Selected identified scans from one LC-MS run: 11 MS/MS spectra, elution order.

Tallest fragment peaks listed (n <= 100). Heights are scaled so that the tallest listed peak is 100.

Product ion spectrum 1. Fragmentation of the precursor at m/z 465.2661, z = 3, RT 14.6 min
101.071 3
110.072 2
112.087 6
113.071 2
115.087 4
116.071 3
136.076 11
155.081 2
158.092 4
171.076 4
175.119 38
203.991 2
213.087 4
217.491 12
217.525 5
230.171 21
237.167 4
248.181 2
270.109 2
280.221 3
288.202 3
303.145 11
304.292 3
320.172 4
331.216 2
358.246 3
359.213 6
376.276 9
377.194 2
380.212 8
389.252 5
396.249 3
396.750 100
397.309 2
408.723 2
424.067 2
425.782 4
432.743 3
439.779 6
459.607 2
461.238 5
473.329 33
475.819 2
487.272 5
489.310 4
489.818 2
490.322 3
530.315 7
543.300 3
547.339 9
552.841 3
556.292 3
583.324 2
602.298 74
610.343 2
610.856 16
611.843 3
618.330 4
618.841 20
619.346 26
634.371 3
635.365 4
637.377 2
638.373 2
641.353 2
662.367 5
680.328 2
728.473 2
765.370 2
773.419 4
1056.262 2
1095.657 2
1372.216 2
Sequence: [TMT6plex]-EQDYRPK[TMT6plex] (almost certain, 98%)
PTMs: a TMT 6/10/11-plex tag on the N-terminus and a TMT 6/10/11-plex tag on K7; Species: Rattus norvegicus; Order taken from the database: Y4-R5
Annotated peaks:
- y(1)+, 376.276
- y(2)+, 473.329
- y(2)++, 237.167
- y(4)++, 396.750
- b(1)+, 359.213
- b(2)+, 487.272
- b(3)+, 602.298
- b(5)++, 461.238
- a(1)+, 331.216
- internal YR, 320.172
- immonium Q, 101.071
- immonium R-NH3, 112.087
- immonium Y, 136.076
- whole tag, 230.171

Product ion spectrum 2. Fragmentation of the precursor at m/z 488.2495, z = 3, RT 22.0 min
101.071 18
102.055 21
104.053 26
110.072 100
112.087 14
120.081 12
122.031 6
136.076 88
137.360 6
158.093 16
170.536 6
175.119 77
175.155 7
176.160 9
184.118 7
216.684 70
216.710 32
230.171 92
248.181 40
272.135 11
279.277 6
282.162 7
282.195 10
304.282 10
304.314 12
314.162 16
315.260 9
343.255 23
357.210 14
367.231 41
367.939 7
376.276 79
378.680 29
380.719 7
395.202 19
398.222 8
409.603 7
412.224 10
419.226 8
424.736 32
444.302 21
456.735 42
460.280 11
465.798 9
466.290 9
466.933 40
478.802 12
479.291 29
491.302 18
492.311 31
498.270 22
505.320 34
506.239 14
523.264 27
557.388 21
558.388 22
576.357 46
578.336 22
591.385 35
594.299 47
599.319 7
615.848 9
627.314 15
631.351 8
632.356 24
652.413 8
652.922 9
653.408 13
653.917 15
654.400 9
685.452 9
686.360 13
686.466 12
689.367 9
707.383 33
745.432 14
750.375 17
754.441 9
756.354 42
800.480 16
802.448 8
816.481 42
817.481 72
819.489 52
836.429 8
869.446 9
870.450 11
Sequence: [TMT6plex]-HMEELAQGYR (almost certain, 99%)
PTMs: a TMT 6/10/11-plex tag on the N-terminus; Order taken from the database: G8-Y9
Annotated peaks:
- y(1)+, 175.119
- y(3)+, 395.202
- y(4)+, 523.264
- y(5)+, 594.299
- y(6)+, 707.383
- y(7)+, 836.429
- b(1)+, 367.231
- b(1)++, 184.118
- b(2)+, 498.270
- b(3)+, 627.314
- b(3)++, 314.162
- b(4)+, 756.354
- b(4)++, 378.680
- b(5)+, 869.446
- y(1)-NH3+, 158.093
- y(4)-NH3+, 506.239
- a(3)+, 599.319
- immonium Q, 101.071
- immonium E, 102.055
- immonium M, 104.053
- immonium H, 110.072
- immonium R-NH3, 112.087
- immonium Y, 136.076
- whole tag, 230.171

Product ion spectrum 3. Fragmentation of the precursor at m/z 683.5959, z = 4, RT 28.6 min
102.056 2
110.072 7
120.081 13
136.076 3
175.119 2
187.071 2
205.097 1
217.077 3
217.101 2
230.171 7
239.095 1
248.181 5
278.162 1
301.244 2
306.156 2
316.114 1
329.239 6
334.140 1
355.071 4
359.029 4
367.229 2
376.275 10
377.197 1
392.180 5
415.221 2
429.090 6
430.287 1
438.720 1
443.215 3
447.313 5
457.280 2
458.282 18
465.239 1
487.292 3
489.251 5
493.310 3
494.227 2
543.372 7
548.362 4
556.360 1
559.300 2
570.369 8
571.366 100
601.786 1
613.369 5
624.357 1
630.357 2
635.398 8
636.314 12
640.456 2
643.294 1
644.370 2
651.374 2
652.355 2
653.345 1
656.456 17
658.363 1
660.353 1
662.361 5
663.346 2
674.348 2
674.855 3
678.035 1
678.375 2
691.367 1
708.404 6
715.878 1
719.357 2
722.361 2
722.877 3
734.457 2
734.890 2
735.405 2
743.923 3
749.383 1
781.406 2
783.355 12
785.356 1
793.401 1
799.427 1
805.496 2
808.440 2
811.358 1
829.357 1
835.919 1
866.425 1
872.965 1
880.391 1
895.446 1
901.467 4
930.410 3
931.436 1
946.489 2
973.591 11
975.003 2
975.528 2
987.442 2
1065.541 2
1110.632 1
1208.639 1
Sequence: [TMT6plex]-GSDFM[Oxidation]FGEEAPAHHPAAVSTAK[TMT6plex] (almost certain, 99%)
PTMs: a TMT 6/10/11-plex tag on the N-terminus, oxidation on M5 and a TMT 6/10/11-plex tag on K22; Order taken from the database: G1-D3, P11-A12, P15-A16
Annotated peaks:
- y(1)+, 376.275
- y(2)+, 447.313
- y(3)+, 548.362
- y(4)+, 635.398
- y(5)+, 734.457
- y(6)+, 805.496
- y(8)+, 973.591
- y(8)++, 487.292
- y(9)+, 1110.632
- y(10)++, 624.357
- y(12)++, 708.404
- y(13)++, 743.923
- y(14)++, 808.440
- y(15)++, 872.965
- y(16)++, 901.467
- y(17)++, 975.003
- b(3)+, 489.251
- b(4)+, 636.314
- b(5)+, 783.355
- b(6)+, 930.410
- b(7)+, 987.442
- b(13)++, 811.358
- y(2)-NH3+, 430.287
- y(11)-NH3++, 651.374
- y(13)-NH3++, 735.405
- y(14)-H2O++, 799.427
- b(5)-CH4SO+, 719.357
- b(6)-CH4SO+, 866.425
- internal PAH, 306.156
- internal GEE, 316.114
- internal FGE, 334.140
- internal PAHH, 443.215
- immonium E, 102.056
- immonium H, 110.072
- immonium F, 120.081
- whole tag, 230.171

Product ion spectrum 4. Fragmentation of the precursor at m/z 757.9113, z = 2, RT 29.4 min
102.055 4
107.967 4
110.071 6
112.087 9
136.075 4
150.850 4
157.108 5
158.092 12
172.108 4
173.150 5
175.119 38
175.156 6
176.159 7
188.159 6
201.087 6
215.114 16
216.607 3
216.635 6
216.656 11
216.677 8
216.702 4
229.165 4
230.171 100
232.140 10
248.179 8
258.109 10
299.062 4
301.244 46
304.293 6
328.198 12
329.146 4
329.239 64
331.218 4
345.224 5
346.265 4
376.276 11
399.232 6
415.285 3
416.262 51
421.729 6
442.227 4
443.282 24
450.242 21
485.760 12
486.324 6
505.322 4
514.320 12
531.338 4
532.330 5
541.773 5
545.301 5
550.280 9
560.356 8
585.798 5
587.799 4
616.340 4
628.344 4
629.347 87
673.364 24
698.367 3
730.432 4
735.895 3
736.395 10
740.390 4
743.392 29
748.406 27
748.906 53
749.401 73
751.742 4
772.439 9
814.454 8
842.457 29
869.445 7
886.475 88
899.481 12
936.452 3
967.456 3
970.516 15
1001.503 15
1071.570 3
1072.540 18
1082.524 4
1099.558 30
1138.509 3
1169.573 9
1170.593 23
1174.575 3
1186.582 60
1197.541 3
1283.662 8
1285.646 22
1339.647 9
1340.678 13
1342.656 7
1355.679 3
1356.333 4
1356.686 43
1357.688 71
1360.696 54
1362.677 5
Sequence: [TMT6plex]-VNADNVGAEALGR (almost certain, 99%)
PTMs: a TMT 6/10/11-plex tag on the N-terminus; Species: Rattus norvegicus; Order taken from the database: none
Annotated peaks:
- y(1)+, 175.119
- y(2)+, 232.140
- y(3)+, 345.224
- y(4)+, 416.262
- y(5)+, 545.301
- y(6)+, 616.340
- y(7)+, 673.364
- y(8)+, 772.439
- y(9)+, 886.475
- y(10)+, 1001.503
- y(11)+, 1072.540
- y(12)+, 1186.582
- b(1)+, 329.239
- b(2)+, 443.282
- b(3)+, 514.320
- b(4)+, 629.347
- b(5)+, 743.392
- b(6)+, 842.457
- b(7)+, 899.481
- b(8)+, 970.516
- b(9)+, 1099.558
- b(10)+, 1170.593
- y(1)-H2O+, 157.108
- y(1)-NH3+, 158.092
- y(2)-NH3+, 215.114
- y(3)-NH3+, 328.198
- y(4)-NH3+, 399.232
- y(9)-NH3+, 869.445
- b(9)-NH3+, 1082.524
- a(1)+, 301.244
- a(2)+, 415.285
- a(3)+, 486.324
- a(9)+, 1071.570
- prec-H2O++, 748.906
- prec-NH3++, 749.401
- internal AE, 201.087
- internal GAE, 258.109
- internal DNV, 329.146
- immonium E, 102.055
- immonium R-NH3, 112.087
- whole tag, 230.171

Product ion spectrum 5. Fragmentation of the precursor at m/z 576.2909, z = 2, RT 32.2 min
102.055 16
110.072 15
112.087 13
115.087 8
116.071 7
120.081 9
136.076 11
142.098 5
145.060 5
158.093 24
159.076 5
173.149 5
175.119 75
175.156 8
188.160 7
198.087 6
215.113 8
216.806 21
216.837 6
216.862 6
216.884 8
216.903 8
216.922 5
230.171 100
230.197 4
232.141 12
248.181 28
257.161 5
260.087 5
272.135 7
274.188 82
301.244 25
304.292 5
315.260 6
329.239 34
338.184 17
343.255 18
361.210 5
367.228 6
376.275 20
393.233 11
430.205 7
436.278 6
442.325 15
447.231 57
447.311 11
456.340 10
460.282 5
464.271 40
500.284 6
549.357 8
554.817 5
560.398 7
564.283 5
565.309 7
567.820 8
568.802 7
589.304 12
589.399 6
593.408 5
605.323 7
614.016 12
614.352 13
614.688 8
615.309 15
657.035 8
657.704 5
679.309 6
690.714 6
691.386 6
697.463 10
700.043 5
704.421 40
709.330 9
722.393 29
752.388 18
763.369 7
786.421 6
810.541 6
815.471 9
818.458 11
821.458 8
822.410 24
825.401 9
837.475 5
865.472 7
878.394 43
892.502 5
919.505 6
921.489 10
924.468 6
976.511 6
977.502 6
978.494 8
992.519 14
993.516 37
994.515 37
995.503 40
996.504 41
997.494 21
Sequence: [TMT6plex]-MSWEDVR (highly likely, 85%)
PTMs: a TMT 6/10/11-plex tag on the N-terminus; Order taken from the database: S2-E4
Annotated peaks:
- y(1)+, 175.119
- y(2)+, 274.188
- b(1)+, 361.210
- b(4)+, 763.369
- b(5)+, 878.394
- y(1)-NH3+, 158.093
- y(2)-NH3+, 257.161
- immonium E, 102.055
- immonium R-NH3, 112.087
- whole tag, 230.171

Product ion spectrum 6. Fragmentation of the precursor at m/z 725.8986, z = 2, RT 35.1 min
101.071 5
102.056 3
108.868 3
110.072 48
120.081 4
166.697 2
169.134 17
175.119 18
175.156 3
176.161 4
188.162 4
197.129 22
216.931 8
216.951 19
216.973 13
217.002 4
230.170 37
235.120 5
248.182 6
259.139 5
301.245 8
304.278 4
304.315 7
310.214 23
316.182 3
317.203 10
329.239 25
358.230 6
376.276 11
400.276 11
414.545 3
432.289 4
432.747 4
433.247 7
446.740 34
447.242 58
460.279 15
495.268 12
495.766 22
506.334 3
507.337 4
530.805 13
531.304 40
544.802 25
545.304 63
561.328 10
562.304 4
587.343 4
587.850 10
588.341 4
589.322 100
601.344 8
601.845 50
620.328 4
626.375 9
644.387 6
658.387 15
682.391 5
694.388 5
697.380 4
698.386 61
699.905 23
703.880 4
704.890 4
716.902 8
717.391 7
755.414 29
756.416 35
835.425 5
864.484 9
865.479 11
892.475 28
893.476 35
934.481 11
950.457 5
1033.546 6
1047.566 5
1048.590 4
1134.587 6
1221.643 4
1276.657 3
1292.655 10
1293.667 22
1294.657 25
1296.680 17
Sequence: [TMT6plex]-STGSWSVLQTR (highly likely, 90%)
PTMs: a TMT 6/10/11-plex tag on the N-terminus; Species: Rattus norvegicus; Order taken from the database: G3-S4, W5-S6, Q9-T10
Annotated peaks:
- y(1)+, 175.119
- y(9)+, 1033.546
- y(10)+, 1134.587
- b(1)+, 317.203
- b(4)+, 562.304
- b(6)+, 835.425
- b(7)+, 934.481
- b(8)+, 1047.566
- b(10)+, 1276.657
- y(2)-NH3+, 259.139
- prec-H2O++, 716.902
- prec-NH3++, 717.391
- immonium Q, 101.071
- whole tag, 230.170

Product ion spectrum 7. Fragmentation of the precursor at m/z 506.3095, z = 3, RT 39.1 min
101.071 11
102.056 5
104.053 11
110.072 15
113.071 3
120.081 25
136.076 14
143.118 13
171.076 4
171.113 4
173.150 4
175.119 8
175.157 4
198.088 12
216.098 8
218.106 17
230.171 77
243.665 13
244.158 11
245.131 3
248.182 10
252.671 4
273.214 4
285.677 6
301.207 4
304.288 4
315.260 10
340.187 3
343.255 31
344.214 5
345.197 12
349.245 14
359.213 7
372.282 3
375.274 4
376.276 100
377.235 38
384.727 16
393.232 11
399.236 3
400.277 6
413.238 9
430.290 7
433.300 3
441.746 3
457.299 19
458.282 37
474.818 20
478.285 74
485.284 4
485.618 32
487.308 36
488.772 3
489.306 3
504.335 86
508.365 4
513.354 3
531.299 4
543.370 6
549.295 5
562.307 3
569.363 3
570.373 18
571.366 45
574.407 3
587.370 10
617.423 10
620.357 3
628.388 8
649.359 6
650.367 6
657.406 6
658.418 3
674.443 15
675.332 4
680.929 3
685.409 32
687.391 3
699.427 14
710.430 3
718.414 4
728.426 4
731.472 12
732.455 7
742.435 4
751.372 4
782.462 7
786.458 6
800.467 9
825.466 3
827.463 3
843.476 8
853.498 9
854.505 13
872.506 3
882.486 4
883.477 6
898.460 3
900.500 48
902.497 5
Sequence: [TMT6plex]-DLLNTGGLQK[TMT6plex] (almost certain, 99%)
PTMs: a TMT 6/10/11-plex tag on the N-terminus and a TMT 6/10/11-plex tag on K10; Species: Rattus norvegicus; Order taken from the database: none
Annotated peaks:
- y(1)+, 376.276
- y(2)+, 504.335
- y(2)++, 252.671
- y(3)+, 617.423
- y(4)+, 674.443
- b(1)+, 345.197
- b(2)+, 458.282
- b(3)+, 571.366
- b(4)+, 685.409
- b(5)+, 786.458
- b(6)+, 843.476
- b(7)+, 900.500
- y(2)-NH3+, 487.308
- y(2)-NH3++, 244.158
- b(6)-H2O+, 825.466
- b(7)-H2O+, 882.486
- b(7)-NH3+, 883.477
- a(2)+, 430.290
- a(3)+, 543.370
- a(7)+, 872.506
- internal TGG-H2O, 198.088
- internal TGG, 216.098
- immonium Q, 101.071
- whole tag, 230.171

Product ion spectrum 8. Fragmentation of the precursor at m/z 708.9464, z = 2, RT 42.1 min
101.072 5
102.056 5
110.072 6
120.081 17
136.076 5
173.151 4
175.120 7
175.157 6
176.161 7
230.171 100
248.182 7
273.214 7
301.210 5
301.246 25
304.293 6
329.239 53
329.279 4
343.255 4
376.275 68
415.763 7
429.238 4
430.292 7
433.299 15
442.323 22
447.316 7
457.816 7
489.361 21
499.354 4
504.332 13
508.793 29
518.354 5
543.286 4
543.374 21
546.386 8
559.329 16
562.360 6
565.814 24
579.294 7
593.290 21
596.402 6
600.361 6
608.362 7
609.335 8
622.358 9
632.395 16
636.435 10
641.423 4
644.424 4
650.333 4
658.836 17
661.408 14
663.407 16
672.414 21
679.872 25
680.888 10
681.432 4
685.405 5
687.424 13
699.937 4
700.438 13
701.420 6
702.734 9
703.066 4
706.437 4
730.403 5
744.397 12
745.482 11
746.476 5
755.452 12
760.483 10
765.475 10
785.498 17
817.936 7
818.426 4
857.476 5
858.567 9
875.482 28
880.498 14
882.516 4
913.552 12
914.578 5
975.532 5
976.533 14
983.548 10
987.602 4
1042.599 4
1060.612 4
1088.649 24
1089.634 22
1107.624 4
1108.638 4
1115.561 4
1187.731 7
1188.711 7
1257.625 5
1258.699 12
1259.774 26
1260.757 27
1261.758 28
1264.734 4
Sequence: [TMT6plex]-VTELLQQK[TMT6plex] (almost certain, 99%)
PTMs: a TMT 6/10/11-plex tag on the N-terminus and a TMT 6/10/11-plex tag on K8; Species: Rattus norvegicus; Order taken from the database: none
Annotated peaks:
- y(1)+, 376.275
- y(2)+, 504.332
- y(3)+, 632.395
- y(4)+, 745.482
- y(5)+, 858.567
- y(6)+, 987.602
- y(7)+, 1088.649
- b(1)+, 329.239
- b(2)+, 430.292
- b(3)+, 559.329
- b(4)+, 672.414
- b(5)+, 785.498
- b(6)+, 913.552
- a(1)+, 301.246
- prec-H2O++, 699.937
- prec-NH3++, 700.438
- immonium Q, 101.072
- immonium E, 102.056
- whole tag, 230.171

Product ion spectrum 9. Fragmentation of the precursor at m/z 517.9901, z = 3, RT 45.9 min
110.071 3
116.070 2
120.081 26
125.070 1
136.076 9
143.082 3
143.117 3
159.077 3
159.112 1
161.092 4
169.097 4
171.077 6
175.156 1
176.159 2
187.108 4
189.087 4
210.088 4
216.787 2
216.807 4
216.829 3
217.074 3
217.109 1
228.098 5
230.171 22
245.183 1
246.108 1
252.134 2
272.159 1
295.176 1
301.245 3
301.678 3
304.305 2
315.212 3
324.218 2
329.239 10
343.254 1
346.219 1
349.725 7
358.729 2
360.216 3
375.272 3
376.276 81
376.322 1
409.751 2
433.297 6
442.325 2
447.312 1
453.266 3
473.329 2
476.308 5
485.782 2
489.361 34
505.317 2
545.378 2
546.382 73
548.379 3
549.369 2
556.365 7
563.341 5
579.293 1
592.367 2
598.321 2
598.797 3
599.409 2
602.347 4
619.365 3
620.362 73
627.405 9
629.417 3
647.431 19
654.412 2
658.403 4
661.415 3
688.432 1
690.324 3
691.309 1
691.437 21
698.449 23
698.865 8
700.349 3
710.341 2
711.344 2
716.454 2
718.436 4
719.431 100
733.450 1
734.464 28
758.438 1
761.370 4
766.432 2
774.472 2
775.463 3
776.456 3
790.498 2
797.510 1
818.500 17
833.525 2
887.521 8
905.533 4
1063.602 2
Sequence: [TMT6plex]-VFSGVVSTGLK[TMT6plex] (almost certain, 99%)
PTMs: a TMT 6/10/11-plex tag on the N-terminus and a TMT 6/10/11-plex tag on K11; Species: Rattus norvegicus; Order taken from the database: none
Annotated peaks:
- y(1)+, 376.276
- y(2)+, 489.361
- y(2)++, 245.183
- y(3)+, 546.382
- y(4)+, 647.431
- y(4)++, 324.218
- y(5)+, 734.464
- y(6)+, 833.525
- b(1)+, 329.239
- b(2)+, 476.308
- b(3)+, 563.341
- b(4)+, 620.362
- b(5)+, 719.431
- b(6)+, 818.500
- b(7)+, 905.533
- b(9)+, 1063.602
- y(4)-H2O+, 629.417
- y(4)-H2O++, 315.212
- y(5)-H2O+, 716.454
- y(5)-H2O++, 358.729
- b(4)-H2O+, 602.347
- b(7)-H2O+, 887.521
- a(1)+, 301.245
- a(4)+, 592.367
- a(5)+, 691.437
- internal TG, 159.077
- internal VS-CO, 159.112
- internal ST-CO, 161.092
- internal VS-H2O, 169.097
- internal ST-H2O, 171.077
- internal VS, 187.108
- internal ST, 189.087
- internal STG-H2O, 228.098
- internal STG, 246.108
- internal TGL, 272.159
- immonium F, 120.081
- whole tag, 230.171

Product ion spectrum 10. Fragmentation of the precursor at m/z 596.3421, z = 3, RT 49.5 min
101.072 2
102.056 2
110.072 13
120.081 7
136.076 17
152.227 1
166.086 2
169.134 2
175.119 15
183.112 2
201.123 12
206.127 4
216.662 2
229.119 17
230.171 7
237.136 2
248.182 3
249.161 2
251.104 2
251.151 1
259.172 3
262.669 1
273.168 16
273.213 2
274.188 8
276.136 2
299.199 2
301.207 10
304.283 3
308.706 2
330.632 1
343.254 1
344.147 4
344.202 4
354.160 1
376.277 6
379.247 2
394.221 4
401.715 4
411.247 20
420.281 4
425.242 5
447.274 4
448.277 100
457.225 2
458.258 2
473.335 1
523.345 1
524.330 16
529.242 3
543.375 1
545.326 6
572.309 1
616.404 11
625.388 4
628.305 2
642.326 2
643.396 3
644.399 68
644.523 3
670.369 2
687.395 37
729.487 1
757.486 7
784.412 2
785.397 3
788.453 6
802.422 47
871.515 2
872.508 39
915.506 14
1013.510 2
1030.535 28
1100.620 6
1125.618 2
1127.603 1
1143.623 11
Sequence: [TMT6plex]-AFPVLDIDYLHVR (almost certain, 99%)
PTMs: a TMT 6/10/11-plex tag on the N-terminus; Order taken from the database: none
Annotated peaks:
- y(1)+, 175.119
- y(2)+, 274.188
- y(3)+, 411.247
- y(3)++, 206.127
- y(4)+, 524.330
- y(4)++, 262.669
- y(5)+, 687.395
- y(5)++, 344.202
- y(6)+, 802.422
- y(6)++, 401.715
- y(7)+, 915.506
- y(7)++, 458.258
- y(8)+, 1030.535
- y(9)+, 1143.623
- y(9)++, 572.309
- y(11)++, 670.369
- b(1)+, 301.207
- b(2)+, 448.277
- b(3)+, 545.326
- b(4)+, 644.399
- b(5)+, 757.486
- b(6)+, 872.508
- b(8)+, 1100.620
- y(3)-NH3+, 394.221
- y(6)-H2O+, 784.412
- y(6)-NH3+, 785.397
- y(8)-NH3+, 1013.510
- y(9)-H2O+, 1125.618
- a(1)+, 273.213
- a(2)+, 420.281
- a(4)+, 616.404
- a(5)+, 729.487
- internal LD-CO, 201.123
- internal LD, 229.119
- internal HV, 237.136
- internal LH, 251.151
- internal DID, 344.147
- internal PVLD, 425.242
- internal DYLH, 529.242
- immonium H, 110.072
- immonium F, 120.081
- immonium Y, 136.076
- whole tag, 230.171

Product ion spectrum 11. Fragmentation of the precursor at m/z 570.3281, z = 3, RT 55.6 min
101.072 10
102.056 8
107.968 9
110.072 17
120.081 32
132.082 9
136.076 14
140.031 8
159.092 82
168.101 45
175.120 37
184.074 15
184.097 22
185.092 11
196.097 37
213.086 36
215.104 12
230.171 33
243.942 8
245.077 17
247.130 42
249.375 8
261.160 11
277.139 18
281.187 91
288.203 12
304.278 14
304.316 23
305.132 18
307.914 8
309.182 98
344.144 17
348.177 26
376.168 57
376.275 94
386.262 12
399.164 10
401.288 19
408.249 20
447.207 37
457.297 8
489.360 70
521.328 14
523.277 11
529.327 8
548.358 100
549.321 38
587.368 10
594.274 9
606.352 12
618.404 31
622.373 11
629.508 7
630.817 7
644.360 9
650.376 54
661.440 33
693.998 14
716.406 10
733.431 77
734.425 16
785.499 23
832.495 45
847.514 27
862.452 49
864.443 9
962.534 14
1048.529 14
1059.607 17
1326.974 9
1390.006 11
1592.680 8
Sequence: [TMT6plex]-VGYTPDWIFLLR (almost certain, 99%)
PTMs: a TMT 6/10/11-plex tag on the N-terminus; Species: Rattus norvegicus; Order taken from the database: V1-G2
Annotated peaks:
- y(1)+, 175.120
- y(2)+, 288.203
- y(3)+, 401.288
- y(4)+, 548.358
- y(5)+, 661.440
- y(6)+, 847.514
- y(7)+, 962.534
- y(8)+, 1059.607
- b(2)+, 386.262
- b(3)+, 549.321
- b(4)+, 650.376
- b(6)+, 862.452
- b(7)+, 1048.529
- a(3)+, 521.328
- a(4)+, 622.373
- internal PDW, 399.164
- immonium F, 120.081
- immonium Y, 136.076
- immonium W, 159.092
- whole tag, 230.171

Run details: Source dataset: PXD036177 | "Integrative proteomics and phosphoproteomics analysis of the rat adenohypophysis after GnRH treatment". Taxon: Rattus norvegicus. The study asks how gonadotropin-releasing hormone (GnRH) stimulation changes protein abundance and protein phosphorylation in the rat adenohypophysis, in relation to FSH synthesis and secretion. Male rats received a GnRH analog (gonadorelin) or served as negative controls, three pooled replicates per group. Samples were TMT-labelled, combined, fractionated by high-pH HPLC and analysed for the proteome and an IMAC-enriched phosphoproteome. The sample: material: adenohypophysis; multiplexed conditions: negative control and GnRH (gonadorelin) treated. Proteolysis was carried out with trypsin. Tandem mass spectra were obtained on Q Exactive HF by means of HCD fragmentation.